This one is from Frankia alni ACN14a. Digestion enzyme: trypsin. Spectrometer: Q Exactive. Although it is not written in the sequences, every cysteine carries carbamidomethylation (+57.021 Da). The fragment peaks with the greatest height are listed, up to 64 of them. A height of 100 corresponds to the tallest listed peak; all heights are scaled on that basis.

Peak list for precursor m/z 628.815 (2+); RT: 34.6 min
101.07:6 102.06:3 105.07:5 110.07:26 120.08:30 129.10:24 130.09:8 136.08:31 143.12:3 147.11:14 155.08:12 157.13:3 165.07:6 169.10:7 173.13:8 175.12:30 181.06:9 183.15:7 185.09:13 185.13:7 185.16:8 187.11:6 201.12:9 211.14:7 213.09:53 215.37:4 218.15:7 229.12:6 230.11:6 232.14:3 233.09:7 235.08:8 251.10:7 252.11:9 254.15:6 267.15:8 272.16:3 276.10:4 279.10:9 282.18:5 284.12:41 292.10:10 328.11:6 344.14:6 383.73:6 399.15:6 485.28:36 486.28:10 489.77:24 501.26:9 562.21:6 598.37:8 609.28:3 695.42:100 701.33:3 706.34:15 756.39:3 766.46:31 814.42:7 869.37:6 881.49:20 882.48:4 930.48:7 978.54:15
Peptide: YDPDAPLPAAAR
Estimated probability: 99%
Modified residues: none; Calculated mass: 1255.6197 Da; Matched intensity: 47%; Observed mass: 1255.615 Da; Residues the ladder does not order: Y1-D2, P8-A11
Annotation: Y immonium 136.08 | y1 175.12 | a2 251.10 | b2 279.10 | internal-APL 282.18 | internal-PDA 284.12 | internal-DPD 328.11 | y8^2+ 383.73 | internal-DPDA 399.15 | y5 485.28 | y10^2+ 489.77 | b5 562.21 | y6 598.37 | y7 695.42 | y8 766.46 | y9 881.49 | y10 978.54